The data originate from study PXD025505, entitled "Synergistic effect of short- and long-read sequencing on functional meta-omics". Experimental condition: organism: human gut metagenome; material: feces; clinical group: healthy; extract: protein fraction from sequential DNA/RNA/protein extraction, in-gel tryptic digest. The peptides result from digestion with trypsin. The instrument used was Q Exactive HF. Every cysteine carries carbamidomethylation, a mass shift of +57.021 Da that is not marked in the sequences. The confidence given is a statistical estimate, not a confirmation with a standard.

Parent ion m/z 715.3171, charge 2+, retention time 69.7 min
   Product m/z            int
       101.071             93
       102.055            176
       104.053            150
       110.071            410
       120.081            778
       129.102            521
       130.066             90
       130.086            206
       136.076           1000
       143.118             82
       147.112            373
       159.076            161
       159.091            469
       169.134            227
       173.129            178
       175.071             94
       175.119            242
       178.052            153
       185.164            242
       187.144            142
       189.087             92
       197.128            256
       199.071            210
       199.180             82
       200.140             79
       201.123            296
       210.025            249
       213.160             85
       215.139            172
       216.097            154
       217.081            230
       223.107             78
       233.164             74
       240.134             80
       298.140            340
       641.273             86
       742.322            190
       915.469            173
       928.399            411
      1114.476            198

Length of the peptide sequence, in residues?
A total of 11 residues.

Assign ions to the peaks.
y1 +K 147.112
y5 641.273
y6 +T 742.322
y7 +W 928.399
y8 +W 1114.476
b2 +DT 217.081
y1-H2O 129.102
y1-NH3 130.086
b2-H2O 199.071
b3-H2O 298.140
a2 189.087
internal-TV-CO 173.129
internal-TV 201.123
immonium E 102.055
immonium Y 136.076
immonium W 159.091

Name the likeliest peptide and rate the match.
DTVWWTSDEYK
Assignment confidence: 99%

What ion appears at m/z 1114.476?
Ion y8 is the peak at m/z 1114.476: the last 8 residues (WWTSDEYK), charge 1+.

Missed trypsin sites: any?
The peptide contains none.

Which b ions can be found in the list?
b2.

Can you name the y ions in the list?
y1, y5, y6, y7 and y8.